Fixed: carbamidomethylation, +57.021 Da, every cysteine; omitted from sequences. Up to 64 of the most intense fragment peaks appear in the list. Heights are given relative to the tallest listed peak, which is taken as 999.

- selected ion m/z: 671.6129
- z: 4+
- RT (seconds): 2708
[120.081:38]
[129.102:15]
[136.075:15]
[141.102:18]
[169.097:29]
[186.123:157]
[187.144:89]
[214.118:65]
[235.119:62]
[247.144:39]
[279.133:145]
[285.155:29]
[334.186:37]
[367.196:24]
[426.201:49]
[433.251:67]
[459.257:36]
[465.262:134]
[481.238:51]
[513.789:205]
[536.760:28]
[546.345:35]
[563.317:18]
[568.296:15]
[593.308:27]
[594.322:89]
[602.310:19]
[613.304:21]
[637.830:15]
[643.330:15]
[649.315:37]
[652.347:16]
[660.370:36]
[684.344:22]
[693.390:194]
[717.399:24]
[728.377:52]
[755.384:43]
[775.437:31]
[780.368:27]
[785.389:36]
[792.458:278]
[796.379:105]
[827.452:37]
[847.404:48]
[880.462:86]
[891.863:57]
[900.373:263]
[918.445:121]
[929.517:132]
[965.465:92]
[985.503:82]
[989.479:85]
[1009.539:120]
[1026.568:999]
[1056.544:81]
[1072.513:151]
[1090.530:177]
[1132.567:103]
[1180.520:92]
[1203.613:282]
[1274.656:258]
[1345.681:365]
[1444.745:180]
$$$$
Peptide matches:
* NVAAFSLGAHYATLAAVPHVVINGYK [90%]
Modifications: none; Elemental formula: C125H191N33O33; Explained intensity: 44%; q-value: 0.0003; Neutral mass: 2682.422 Da
Fragment matches: 367.196 -> y3 +GYK | 481.238 -> y4 +N | 594.322 -> y5 +I | 693.390 -> y6 +V | 792.458 -> y7 +V | 929.517 -> y8 +H | 465.262 -> y8^2+ | 1026.568 -> y9 +P | 513.789 -> y9^2+ | 563.317 -> y10^2+ +V | 214.118 -> b2 +NV | 285.155 -> b3 +A | 129.102 -> y1-18 | 775.437 -> y7-17 | 1009.539 -> y9-17 | 186.123 -> a2 | 235.119 -> internal-PH | 334.186 -> internal-VPH | 433.251 -> internal-VPHV | 120.081 -> Imm-F | 136.075 -> Imm-Y

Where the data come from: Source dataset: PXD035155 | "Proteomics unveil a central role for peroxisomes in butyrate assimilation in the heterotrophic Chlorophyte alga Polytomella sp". Sample species: Polytomella sp. SAG 198.80. Conditions of this sample: strain: SAG 198.80; material: cells; medium: HBP medium with butyrate (1 gC/L); time: exponential growth phase. Protein cleavage by trypsin. Data were collected on Q Exactive HF.